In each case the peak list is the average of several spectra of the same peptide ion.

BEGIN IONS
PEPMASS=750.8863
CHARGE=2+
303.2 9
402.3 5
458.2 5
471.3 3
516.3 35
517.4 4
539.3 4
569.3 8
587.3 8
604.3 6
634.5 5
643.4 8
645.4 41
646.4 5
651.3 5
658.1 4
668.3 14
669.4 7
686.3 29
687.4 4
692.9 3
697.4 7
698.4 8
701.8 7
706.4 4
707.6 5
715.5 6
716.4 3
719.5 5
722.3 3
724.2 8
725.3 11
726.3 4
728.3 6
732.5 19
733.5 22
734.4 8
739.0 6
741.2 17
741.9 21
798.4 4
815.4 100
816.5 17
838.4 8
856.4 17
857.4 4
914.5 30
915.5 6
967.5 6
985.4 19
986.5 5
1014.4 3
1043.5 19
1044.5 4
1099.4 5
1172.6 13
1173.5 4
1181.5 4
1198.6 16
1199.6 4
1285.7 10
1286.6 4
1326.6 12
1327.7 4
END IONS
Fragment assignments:
mz,ion
815.4,y7+
645.4,y5+
516.3,y4+
914.5,y8+
686.3,b6+
741.9,parent-H2O++
1043.5,y9+
985.4,b9+
856.4,b8+
816.5,y7+ M+1
1198.6,b11+
668.3,b6-H2O+
1172.6,y10+
1326.6,b12+
725.3,b7-H2O+
1285.7,y11+
303.2,y2+
569.3,b5-H2O+
643.4,y11++
587.3,b5+
838.4,b8-H2O+
967.5,b9-H2O+
915.5,y8+ M+1
402.3,y3+
646.4,y5+ M+1
986.5,b9+ M+1
458.2,b4+
1099.4,b10+
517.4,y4+ M+1
687.4,b6+ M+1
857.4,b8+ M+1
1286.6,y11+ M+1
798.4,y7-NH3+
1044.5,y9+ M+1
1199.6,b11+ M+1
1327.7,b12+ M+1
1173.5,y10+ M+1
1181.5,b11-NH3+
Putative peptide: SQLEEVGLENVQR
ID confidence: very strong, 99%
Alternatives: nothing close
PTMs: none
Molecular formula: C62H105N19O24
Explained intensity: 75%
Taxon: Schizosaccharomyces pombe
Order not shown by the fragments: S1-Q2, G7-L8

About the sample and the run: Source species: Schizosaccharomyces pombe. Precursors were fragmented using CID. Fragment tolerance: 0.5 m/z.